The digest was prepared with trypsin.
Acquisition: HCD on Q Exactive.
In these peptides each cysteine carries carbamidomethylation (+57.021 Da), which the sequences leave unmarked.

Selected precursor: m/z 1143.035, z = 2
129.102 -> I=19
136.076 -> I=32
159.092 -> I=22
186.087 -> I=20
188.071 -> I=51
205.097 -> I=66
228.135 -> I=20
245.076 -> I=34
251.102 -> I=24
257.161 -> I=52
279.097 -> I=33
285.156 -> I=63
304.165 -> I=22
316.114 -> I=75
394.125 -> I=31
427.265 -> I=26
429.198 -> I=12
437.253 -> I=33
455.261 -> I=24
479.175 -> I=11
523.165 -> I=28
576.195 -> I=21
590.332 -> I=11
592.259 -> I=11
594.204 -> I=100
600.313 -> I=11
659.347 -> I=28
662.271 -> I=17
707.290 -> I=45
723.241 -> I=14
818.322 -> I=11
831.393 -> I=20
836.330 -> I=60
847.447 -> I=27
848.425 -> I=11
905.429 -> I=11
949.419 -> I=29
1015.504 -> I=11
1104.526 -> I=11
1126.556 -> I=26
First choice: DYDEAIEIANDTLYGLGAGVW
Match confidence: very high, 99%
Modifications: none; Molecular formula: C103H149N23O36; Bond coverage: 10 of 20; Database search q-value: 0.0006; Precursor neutral mass: 2284.055 Da; Termini: one end was not made by the enzyme
Peak assignments: b5 at 594.20; DEA internal at 316.11; y1 at 205.10; GAGV internal at 285.16; b7 at 836.33; b6 at 707.29; DE internal at 245.08; b2 at 279.10; imm Y at 136.08; b3 at 394.13; b8 at 949.42; y7 at 659.35; b4 at 523.17; a2 at 251.10; imm W at 159.09; y2 at 304.17; b5-H2O at 576.20; GLG internal at 228.14; AN internal at 186.09; DEAI internal at 429.20; b7-H2O at 818.32; YDEA internal at 479.18